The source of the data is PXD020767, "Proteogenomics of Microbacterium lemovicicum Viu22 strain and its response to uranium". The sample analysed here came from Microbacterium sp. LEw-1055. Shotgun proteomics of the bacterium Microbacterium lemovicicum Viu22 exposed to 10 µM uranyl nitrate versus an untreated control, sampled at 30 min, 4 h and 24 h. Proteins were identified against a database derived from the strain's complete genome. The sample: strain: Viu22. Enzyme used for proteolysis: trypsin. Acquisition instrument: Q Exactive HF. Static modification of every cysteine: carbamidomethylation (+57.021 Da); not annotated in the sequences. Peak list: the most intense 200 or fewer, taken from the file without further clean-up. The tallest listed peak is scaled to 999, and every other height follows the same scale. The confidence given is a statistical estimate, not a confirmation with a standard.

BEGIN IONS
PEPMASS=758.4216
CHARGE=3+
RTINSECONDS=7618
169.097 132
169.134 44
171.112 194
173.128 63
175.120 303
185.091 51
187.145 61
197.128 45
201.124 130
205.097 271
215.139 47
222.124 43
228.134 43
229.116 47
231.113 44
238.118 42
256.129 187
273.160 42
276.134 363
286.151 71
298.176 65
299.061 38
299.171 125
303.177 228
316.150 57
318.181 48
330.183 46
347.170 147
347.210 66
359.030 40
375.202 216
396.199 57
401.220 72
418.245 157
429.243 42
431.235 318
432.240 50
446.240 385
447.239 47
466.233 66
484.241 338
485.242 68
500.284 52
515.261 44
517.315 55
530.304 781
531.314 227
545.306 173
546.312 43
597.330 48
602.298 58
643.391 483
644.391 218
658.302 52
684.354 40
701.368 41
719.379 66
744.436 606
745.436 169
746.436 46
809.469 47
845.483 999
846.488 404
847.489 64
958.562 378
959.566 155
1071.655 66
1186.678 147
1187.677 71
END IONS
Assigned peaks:
mz,ion
175.120,y1 +R
303.177,y2 +Q
431.235,y3 +Q
530.304,y4 +V
643.391,y5 +I
744.436,y6 +T
845.483,y7 +T
958.562,y8 +L
1071.655,y9 +L
1186.678,y10 +D
171.112,b2 +AV
318.181,b3 +F
375.202,b4 +G
446.240,b5 +A
545.306,b6 +V
719.379,b8 +SS
286.151,y2-NH3
347.210,a4
418.245,a5
517.315,a6
169.097,internal PA
173.128,internal SL-CO
185.091,internal SP
187.145,internal LT-CO
197.128,internal LT-H2O
201.124,internal SL
205.097,internal FG
215.139,internal LT
228.134,internal VQ
229.116,internal LD
238.118,internal SPA-H2O
256.129,internal SPA
276.134,internal FGA
316.150,internal SLD
484.241,internal PASLD
432.240,y3 iso1
447.239,b5 iso1
485.242,internal PASLD iso1
546.312,b6 iso1
644.391,y5 iso1
745.436,y6 iso1
746.436,y6 iso2
846.488,y7 iso1
847.489,y7 iso2
959.566,y8 iso1
1187.677,y10 iso1
Top hit: AVFGAVSSPASLDLLTTIVQQR, probability 99%
Molecular formula: C101H169N27O32; Theoretical neutral mass: 2272.2427 Da; Precursor error: +0.1 ppm; Matched intensity: 86%; Bonds covered: 16 of 21; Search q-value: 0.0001